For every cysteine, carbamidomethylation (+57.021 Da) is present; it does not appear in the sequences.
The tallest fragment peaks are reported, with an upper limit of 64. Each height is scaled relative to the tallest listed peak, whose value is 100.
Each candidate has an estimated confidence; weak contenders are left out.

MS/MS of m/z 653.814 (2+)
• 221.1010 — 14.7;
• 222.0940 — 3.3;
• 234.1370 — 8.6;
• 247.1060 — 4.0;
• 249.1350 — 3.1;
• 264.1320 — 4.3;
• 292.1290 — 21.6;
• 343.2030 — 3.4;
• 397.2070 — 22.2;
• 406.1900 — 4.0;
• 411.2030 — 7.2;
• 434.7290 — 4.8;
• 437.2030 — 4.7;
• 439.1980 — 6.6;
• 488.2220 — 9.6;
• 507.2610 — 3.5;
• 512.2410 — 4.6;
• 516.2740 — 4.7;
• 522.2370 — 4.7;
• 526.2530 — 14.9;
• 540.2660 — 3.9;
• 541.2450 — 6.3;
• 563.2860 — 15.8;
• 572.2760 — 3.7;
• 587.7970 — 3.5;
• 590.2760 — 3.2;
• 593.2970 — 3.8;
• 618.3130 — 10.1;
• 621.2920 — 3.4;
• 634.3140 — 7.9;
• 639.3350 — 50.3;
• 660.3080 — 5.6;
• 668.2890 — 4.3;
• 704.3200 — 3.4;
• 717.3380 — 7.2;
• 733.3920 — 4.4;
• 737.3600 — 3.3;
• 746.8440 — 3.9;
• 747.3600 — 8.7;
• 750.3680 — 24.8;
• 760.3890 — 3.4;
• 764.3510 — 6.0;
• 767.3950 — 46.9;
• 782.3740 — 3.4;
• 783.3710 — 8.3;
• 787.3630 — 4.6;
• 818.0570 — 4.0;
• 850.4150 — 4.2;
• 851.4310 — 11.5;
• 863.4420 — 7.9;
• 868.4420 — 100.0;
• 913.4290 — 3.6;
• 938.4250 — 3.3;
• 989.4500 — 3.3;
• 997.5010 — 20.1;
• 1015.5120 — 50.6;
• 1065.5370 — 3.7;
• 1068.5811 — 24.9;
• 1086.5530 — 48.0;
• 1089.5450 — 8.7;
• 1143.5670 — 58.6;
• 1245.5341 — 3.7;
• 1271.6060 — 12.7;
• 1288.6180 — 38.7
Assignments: 397.2070 y3, 526.2530 y4, 639.3350 y5, 767.3950 y6, 868.4420 y7, 434.7290 y7^2, 1015.5120 y8, 1086.5530 y9, 1143.5670 y10, 292.1290 b3, 439.1980 b4, 750.3680 y6-17, 997.5010 y8-18, 563.2860 y10-18^2, 522.2370 b5-18, 264.1320 a3, 411.2030 a4
Candidate: YGAFTQLEYSK, very strong, 99%
Calculated monoisotopic mass: 1305.6241 Da | Bonds covered: 8 of 10 | Measured neutral mass: 1305.613 Da

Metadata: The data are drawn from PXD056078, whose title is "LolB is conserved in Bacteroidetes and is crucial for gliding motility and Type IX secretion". The sample is from Flavobacterium johnsoniae. The digest was prepared with trypsin. Instrument | timsTOF Pro.